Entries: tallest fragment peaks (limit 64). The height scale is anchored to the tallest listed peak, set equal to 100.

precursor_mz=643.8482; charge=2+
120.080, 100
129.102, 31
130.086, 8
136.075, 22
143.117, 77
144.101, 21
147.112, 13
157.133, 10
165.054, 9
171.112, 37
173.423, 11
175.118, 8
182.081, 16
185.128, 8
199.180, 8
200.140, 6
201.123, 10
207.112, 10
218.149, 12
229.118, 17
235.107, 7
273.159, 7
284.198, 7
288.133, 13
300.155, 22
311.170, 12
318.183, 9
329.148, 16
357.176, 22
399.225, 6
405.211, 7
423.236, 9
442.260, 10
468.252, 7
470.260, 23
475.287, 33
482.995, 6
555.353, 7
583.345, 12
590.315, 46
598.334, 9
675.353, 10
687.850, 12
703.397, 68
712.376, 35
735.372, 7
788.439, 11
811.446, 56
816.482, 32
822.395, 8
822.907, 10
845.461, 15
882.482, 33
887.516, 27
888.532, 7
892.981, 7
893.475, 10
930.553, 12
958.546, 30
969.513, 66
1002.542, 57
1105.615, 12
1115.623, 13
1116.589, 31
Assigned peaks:
y1 182.081
y2 329.148
y4 598.334
y5 712.376
y6 811.446
y7 882.482
y8 969.513
y9 1116.589
b2 171.112
b3 318.183
b4 405.211
b8 845.461
b8++ 423.236
b9 958.546
b10 1105.615
a2 143.117
a9 930.553
int FS-CO 207.112
int FS 235.107
Imm-F 120.080
Imm-Y 136.075
Plausible peptides:
1) GIFSAVNRLFY [99%]
Elemental formula: C62H91N15O15
Monoisotopic mass: 1285.6819 Da
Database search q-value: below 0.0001
Probably co-isolated: GIIDAILDGSIAK, 2+, precursor 643.37. Ions: y1 147.112, y2 218.149, b3 284.198, b4 399.225, b5 470.260, y5 475.287, b6 583.345, y6 590.315, y7 703.397, y8 816.482, y9 887.516, y10 1002.542, y11 1115.623

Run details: Sample details: material: cell lysate; treatment: vehicle (DMSO); time: 4 h. Protease: trypsin. Tandem mass spectra were obtained on Orbitrap Fusion.